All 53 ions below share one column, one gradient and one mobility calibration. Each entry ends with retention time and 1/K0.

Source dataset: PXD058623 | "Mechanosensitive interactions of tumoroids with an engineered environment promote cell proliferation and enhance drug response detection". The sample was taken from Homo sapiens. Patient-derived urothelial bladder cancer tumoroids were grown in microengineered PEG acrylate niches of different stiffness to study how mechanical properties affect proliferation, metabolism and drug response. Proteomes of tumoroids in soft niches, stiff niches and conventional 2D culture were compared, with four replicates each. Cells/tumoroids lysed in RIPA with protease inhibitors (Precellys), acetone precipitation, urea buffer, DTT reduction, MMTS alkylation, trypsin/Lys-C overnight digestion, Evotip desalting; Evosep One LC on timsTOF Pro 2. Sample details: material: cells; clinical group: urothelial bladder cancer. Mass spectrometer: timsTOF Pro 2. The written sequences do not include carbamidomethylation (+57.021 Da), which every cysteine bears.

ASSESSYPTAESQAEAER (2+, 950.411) RT 8.7 min; 1/K0 = 1.043
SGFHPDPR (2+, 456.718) RT 5.8 min; 1/K0 = 0.773
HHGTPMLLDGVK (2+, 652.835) RT 15.2 min; 1/K0 = 0.924
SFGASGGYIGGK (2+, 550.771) RT 14.5 min; 1/K0 = 0.826
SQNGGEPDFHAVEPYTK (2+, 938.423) RT 18.0 min; 1/K0 = 1.070
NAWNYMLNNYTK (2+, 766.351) RT 30.8 min; 1/K0 = 0.986
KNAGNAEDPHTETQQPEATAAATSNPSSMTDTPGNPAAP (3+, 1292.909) RT 16.3 min; 1/K0 = 1.152
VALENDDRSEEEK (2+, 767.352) RT 5.6 min; 1/K0 = 0.995
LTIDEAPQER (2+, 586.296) RT 13.3 min; 1/K0 = 0.852
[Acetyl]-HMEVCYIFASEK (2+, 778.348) RT 31.6 min; 1/K0 = 1.029
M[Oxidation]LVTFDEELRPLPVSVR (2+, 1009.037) RT 32.9 min; 1/K0 = 1.183
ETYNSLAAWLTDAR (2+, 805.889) RT 37.9 min; 1/K0 = 1.029
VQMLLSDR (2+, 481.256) RT 19.4 min; 1/K0 = 0.819
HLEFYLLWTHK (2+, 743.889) RT 33.2 min; 1/K0 = 1.000
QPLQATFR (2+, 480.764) RT 15.0 min; 1/K0 = 0.783
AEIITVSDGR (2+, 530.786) RT 15.3 min; 1/K0 = 0.838
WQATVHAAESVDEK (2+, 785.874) RT 11.5 min; 1/K0 = 1.011
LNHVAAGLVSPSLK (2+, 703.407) RT 19.2 min; 1/K0 = 0.967
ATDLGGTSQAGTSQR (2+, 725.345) RT 5.7 min; 1/K0 = 0.935
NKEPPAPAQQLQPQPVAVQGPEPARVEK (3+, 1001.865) RT 17.1 min; 1/K0 = 1.011
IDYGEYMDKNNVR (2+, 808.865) RT 17.2 min; 1/K0 = 1.023
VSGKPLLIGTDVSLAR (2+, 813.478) RT 25.7 min; 1/K0 = 1.082
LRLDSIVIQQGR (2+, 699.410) RT 24.2 min; 1/K0 = 0.968
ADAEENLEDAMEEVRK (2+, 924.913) RT 27.0 min; 1/K0 = 1.114
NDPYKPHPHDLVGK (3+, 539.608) RT 6.8 min; 1/K0 = 0.799
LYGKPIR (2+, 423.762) RT 6.1 min; 1/K0 = 0.830
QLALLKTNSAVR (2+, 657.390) RT 27.6 min; 1/K0 = 0.975
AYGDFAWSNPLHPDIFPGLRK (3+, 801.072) RT 34.9 min; 1/K0 = 0.949
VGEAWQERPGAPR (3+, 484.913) RT 10.2 min; 1/K0 = 0.785
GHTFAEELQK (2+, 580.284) RT 10.9 min; 1/K0 = 0.878
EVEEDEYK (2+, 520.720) RT 5.9 min; 1/K0 = 0.814
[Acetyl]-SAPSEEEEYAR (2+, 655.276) RT 12.1 min; 1/K0 = 0.923
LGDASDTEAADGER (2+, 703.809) RT 6.5 min; 1/K0 = 0.908
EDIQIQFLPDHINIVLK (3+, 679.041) RT 38.8 min; 1/K0 = 0.843
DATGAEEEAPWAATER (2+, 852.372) RT 21.8 min; 1/K0 = 1.022
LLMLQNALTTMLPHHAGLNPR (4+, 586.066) RT 36.3 min; 1/K0 = 0.867
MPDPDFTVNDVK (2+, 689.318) RT 23.9 min; 1/K0 = 0.945
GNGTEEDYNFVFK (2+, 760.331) RT 27.4 min; 1/K0 = 0.983
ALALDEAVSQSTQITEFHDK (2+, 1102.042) RT 29.5 min; 1/K0 = 1.215
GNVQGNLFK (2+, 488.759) RT 15.1 min; 1/K0 = 0.785
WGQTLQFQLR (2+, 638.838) RT 31.0 min; 1/K0 = 0.898
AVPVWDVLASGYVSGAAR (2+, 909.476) RT 39.9 min; 1/K0 = 1.168
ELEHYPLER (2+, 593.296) RT 12.8 min; 1/K0 = 0.888
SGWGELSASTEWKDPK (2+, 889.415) RT 23.8 min; 1/K0 = 1.126
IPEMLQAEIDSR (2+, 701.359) RT 28.5 min; 1/K0 = 0.957
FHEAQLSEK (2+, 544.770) RT 6.6 min; 1/K0 = 0.839
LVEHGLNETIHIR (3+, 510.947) RT 16.1 min; 1/K0 = 0.790
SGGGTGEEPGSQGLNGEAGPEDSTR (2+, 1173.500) RT 9.6 min; 1/K0 = 1.150
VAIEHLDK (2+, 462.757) RT 8.0 min; 1/K0 = 0.799
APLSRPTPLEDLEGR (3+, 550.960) RT 22.6 min; 1/K0 = 0.789
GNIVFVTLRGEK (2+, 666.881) RT 24.0 min; 1/K0 = 0.964
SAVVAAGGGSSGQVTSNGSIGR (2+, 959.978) RT 10.6 min; 1/K0 = 1.072
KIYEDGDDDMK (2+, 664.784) RT 6.6 min; 1/K0 = 0.935